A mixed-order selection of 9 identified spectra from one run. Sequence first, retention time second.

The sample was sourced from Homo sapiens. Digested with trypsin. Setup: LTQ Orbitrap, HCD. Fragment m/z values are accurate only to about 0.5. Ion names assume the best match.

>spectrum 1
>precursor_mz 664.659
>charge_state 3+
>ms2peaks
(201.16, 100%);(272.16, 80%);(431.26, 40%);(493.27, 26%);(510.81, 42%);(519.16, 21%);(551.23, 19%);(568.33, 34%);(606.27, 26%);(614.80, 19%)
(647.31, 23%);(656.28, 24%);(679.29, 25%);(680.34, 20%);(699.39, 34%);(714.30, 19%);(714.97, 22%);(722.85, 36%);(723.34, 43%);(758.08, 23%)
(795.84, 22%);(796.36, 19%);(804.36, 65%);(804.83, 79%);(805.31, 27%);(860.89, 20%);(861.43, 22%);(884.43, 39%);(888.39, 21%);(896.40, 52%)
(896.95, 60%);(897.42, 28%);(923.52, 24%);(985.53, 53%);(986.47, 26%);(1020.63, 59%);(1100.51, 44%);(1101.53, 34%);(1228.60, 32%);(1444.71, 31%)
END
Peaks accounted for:
- 201.16: b2
- 272.16: b3
- 804.83: y13^2+
- 985.53: y8
- 896.40: y15^2+
- 1100.51: y9
- 431.26: y3
- 884.43: y7
- 722.85: y12^2+
- 699.39: y5
- 1101.53: y9 13C
- 568.33: y4
- 1228.60: y10
- 1444.71: y12
- 493.27: y8^2+
- 606.27: y10-NH3^2+ or y10-H2O^2+
- 986.47: y8 13C
- 679.29: y11^2+
- 923.52: b16^2+
- 647.31: b12^2+
- 795.84: y13-NH3^2+ or y13-H2O^2+
- 860.89: y14^2+
- 714.30: y12-NH3^2+ or y12-H2O^2+
- 551.23: y9^2+ or y4-NH3
- 614.80: y10^2+
Leading candidate: TVAIYSEQDTGQMHRQK
Match confidence: 99%
RT (min): 18.6

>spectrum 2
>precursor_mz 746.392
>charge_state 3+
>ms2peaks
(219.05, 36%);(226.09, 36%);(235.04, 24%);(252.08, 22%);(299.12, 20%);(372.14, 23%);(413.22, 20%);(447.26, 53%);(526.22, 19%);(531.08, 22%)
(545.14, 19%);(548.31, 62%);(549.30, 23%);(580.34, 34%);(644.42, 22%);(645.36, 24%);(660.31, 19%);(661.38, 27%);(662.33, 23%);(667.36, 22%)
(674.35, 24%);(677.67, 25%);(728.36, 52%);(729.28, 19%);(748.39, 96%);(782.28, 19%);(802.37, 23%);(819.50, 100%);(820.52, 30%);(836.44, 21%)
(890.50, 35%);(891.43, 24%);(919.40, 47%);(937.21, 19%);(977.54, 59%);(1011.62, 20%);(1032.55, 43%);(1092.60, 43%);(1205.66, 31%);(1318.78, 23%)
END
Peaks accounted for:
- 819.50: y8
- 748.39: y7
- 548.31: y5
- 977.54: y10
- 447.26: y4
- 919.40: b8
- 1092.60: y11
- 1032.55: b9
- 219.05: b2
- 890.50: y9
- 1205.66: y12
- 820.52: y8 13C
- 661.38: y6
- 645.36: b6-H2O
- 674.35: b12^2+
- 891.43: y9 13C
- 372.14: y3-H2O
- 802.37: y8-NH3
- 1318.78: y13
- 549.30: y5 13C
- 644.42: y6-NH3
- 836.44: y16^2+ or b16-H2O^2+
- 660.31: y13^2+
Leading candidate: AFMESPKQILDSAASLTGSKR
Match confidence: 99%
RT (min): 42.2

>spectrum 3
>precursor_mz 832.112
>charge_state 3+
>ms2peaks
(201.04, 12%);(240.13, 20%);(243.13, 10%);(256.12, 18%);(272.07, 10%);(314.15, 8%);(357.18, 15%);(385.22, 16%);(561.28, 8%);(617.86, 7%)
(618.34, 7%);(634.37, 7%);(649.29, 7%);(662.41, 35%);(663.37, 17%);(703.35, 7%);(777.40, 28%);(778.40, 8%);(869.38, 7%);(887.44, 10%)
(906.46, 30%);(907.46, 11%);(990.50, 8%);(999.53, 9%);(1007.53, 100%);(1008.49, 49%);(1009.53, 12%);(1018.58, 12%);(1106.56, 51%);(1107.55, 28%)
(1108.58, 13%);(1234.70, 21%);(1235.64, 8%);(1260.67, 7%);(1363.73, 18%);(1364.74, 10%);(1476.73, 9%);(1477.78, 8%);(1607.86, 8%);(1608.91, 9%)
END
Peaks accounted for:
- 1007.53: y9
- 1106.56: y10
- 1008.49: y9 13C
- 662.41: y6
- 906.46: y8
- 777.40: y7
- 1107.55: y10 13C
- 1234.70: y11
- 1363.73: y12
- 256.12: b3
- 663.37: y6 13C
- 385.22: b4
- 357.18: a4
- 1018.58: b9
- 907.46: y8 13C
- 1364.74: y12 13C
- 887.44: b8
- 1476.73: y13
- 1608.91: y14 13C
- 1607.86: y14
- 1235.64: y11 13C
- 561.28: y5
- 778.40: y7 13C
- 1477.78: y13 13C
- 617.86: y11^2+
- 703.35: b19^3+
- 1260.67: b11
Leading candidate: LAAELNKFMLEKVTEDTSSVLR
Match confidence: 99%
RT (min): 44.3

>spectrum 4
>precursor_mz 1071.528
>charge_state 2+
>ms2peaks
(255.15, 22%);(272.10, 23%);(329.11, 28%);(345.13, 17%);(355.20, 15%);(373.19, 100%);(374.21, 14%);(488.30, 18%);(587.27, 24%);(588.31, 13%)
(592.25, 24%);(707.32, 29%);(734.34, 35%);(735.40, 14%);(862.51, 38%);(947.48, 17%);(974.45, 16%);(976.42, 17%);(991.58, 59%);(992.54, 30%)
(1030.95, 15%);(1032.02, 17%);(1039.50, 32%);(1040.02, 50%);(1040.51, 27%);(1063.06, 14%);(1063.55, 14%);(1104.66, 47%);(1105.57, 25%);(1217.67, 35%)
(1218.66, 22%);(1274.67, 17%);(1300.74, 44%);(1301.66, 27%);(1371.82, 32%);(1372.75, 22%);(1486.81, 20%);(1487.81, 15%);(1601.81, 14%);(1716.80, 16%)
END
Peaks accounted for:
- 373.19: y3
- 991.58: y8
- 1104.66: y9
- 862.51: y7
- 1217.67: y10
- 734.34: y6
- 992.54: y8 13C
- 707.32: b6
- 1105.57: y9 13C
- 592.25: b5
- 587.27: y5
- 272.10: y2
- 1218.66: y10 13C
- 255.15: y2-NH3
- 488.30: y4
- 345.13: b3-H2O
- 974.45: y8-NH3
- 355.20: y3-H2O
- 735.40: y6 13C
- 374.21: y3 13C
Leading candidate: KSFNDDAM[Oxidation]LIEKFVDTPR
Match confidence: 99%
RT (min): 42.2

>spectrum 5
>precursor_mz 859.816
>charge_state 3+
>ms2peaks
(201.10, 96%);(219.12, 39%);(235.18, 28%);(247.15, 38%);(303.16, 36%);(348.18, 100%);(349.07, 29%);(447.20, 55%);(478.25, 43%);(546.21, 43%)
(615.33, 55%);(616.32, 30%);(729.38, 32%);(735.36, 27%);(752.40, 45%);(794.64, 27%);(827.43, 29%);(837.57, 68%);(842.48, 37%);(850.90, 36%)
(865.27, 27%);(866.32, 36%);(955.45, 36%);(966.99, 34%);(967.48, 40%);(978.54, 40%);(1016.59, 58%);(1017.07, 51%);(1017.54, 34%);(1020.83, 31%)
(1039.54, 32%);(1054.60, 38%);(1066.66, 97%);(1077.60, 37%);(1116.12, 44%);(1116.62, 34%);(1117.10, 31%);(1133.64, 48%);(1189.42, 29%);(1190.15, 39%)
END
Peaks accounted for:
- 348.18: b3
- 201.10: b2
- 1016.59: y18^2+
- 615.33: y5
- 447.20: b4
- 752.40: y6
- 1116.12: b20^2+ or y20^2+
- 546.21: b5
- 478.25: y4
- 967.48: y17^2+
- 978.54: y8
- 1077.60: y9
- 1189.42: y21^2+
- 865.27: y7
- 735.36: y6-NH3
- 794.64: y14-NH3^2+
Leading candidate: SLFVVVGDRGKDQVVILHHMLSK
Match confidence: 99%
RT (min): 39.6

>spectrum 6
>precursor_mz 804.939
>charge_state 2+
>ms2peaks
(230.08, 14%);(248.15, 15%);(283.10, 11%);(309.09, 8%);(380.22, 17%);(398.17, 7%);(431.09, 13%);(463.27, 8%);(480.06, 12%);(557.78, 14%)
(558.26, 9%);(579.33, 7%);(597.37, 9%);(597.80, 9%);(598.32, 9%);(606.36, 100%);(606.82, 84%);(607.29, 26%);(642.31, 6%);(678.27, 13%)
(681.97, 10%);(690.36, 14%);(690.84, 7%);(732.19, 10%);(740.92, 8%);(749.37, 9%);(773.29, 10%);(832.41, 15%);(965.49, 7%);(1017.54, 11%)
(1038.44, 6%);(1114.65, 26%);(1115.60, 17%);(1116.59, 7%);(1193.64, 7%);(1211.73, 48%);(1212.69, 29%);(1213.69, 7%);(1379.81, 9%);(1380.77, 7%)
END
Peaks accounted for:
- 606.36: y13^2+
- 1211.73: y13
- 1212.69: y13 13C
- 1114.65: y12
- 1115.60: y12 13C
- 380.22: b5-H2O
- 832.41: y9
- 248.15: y2
- 230.08: b3
- 690.36: y15^2+
- 557.78: y12^2+
- 1017.54: y11
- 749.37: a9
- 1379.81: y15
- 597.37: y13-H2O^2+
- 463.27: y4
- 740.92: y16^2+
- 309.09: b4-H2O
- 1193.64: y13-H2O
- 398.17: b5
- 1380.77: y15 13C
- 642.31: y14^2+
Leading candidate: GATPAPPGKAGAVASQTK
Match confidence: 99%
RT (min): 15.8

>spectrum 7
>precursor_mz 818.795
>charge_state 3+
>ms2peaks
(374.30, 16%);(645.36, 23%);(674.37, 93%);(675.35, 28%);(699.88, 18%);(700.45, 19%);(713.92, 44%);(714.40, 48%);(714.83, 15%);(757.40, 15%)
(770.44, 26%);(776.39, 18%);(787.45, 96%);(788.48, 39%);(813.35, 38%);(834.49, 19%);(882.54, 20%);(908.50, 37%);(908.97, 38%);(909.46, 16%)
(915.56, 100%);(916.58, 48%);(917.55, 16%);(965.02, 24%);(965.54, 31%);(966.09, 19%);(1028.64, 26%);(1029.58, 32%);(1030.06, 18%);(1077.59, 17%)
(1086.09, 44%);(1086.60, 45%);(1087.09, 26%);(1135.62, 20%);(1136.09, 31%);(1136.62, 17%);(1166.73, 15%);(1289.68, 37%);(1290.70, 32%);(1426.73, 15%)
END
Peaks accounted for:
- 915.56: y9
- 787.45: y8
- 674.37: y7
- 916.58: y9 13C
- 713.92: b12^2+
- 1086.09: y19^2+
- 788.48: y8 13C
- 908.97: y16^2+
- 1289.68: b11
- 1290.70: b11 13C
- 965.54: y17^2+
- 1136.09: y20^2+
- 675.35: y7 13C
- 1028.64: y10
- 770.44: b13^2+ or y8-NH3
- 645.36: b11^2+
- 834.49: b14^2+
- 776.39: b7
- 374.30: y3
- 757.40: y20^3+
- 1426.73: b12
Leading candidate: ALVNQLHERVEHIKLGGGEKAR
Match confidence: 99%
RT (min): 27.3

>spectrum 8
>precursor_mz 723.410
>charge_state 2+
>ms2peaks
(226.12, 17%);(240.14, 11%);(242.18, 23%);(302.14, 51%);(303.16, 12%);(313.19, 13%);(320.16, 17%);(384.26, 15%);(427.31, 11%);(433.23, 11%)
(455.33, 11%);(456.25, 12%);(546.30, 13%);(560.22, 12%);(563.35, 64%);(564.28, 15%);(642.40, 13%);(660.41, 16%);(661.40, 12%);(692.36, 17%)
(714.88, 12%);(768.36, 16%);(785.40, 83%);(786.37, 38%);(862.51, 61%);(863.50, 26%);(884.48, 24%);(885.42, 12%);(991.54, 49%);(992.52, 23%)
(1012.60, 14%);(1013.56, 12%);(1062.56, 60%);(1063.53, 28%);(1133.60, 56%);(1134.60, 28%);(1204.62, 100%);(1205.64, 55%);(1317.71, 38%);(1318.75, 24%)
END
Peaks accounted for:
- 1204.62: y11
- 563.35: y4
- 862.51: y7
- 1062.56: y9
- 1133.60: y10
- 1205.64: y11 13C
- 991.54: y8
- 1317.71: y12
- 1134.60: y10 13C
- 1063.53: y9 13C
- 863.50: y7 13C
- 1318.75: y12 13C
- 242.18: b2
- 992.52: y8 13C
- 692.36: y5
- 320.16: y2-H2O
- 384.26: b4
- 564.28: y4 13C
- 313.19: b3
- 546.30: y4-NH3
- 455.33: b5
- 427.31: a5
Leading candidate: KLAAAEGLEPKYR
Match confidence: 99%
RT (min): 20.3

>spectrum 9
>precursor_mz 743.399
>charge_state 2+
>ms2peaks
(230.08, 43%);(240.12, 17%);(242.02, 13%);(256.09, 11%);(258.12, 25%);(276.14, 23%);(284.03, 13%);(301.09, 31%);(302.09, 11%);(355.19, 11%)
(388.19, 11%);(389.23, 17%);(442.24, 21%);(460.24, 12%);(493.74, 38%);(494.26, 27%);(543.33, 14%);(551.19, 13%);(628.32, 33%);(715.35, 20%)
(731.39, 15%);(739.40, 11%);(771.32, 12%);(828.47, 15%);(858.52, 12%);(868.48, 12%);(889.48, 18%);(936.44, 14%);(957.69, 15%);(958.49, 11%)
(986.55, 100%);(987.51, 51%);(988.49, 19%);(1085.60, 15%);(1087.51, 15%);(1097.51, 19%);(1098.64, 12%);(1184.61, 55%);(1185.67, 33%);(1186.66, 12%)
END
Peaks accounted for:
- 628.32: y6
- 258.12: y2-H2O
- 276.14: y2
- 442.24: y4-H2O
- 715.35: y7
- 1097.51: b12
- 389.23: y3
- 828.47: y8
- 1085.60: y10
- 543.33: y10^2+
- 1098.64: b12 13C
- 771.32: b8
- 858.52: b9
- 460.24: y4
Leading candidate: GQGSAKELSPAALEK
Match confidence: 99%
RT (min): 20.5